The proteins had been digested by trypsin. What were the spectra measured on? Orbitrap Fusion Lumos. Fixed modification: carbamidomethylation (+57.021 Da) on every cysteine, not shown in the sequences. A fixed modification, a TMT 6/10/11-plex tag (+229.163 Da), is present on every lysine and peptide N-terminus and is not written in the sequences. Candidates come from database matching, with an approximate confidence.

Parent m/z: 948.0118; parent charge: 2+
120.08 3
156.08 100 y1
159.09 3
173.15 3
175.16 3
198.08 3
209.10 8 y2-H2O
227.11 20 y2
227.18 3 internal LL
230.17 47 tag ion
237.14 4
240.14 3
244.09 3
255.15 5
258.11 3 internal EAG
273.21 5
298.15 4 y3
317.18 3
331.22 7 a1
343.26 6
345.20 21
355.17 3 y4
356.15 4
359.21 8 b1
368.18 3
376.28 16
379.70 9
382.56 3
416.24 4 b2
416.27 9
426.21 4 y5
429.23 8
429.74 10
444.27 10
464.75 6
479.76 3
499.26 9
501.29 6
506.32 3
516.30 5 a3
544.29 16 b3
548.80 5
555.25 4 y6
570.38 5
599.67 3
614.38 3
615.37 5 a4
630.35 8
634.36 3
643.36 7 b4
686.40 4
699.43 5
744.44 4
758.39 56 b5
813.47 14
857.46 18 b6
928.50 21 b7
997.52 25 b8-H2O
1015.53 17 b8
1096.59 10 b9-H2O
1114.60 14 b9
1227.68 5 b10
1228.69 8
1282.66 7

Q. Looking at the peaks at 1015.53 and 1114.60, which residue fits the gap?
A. The gap amounts to 99.07; the matching residue is valine (V) at residue mass 99.07.

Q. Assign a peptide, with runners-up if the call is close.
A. EGQVDVASVLLEAGAAH, firm, 99%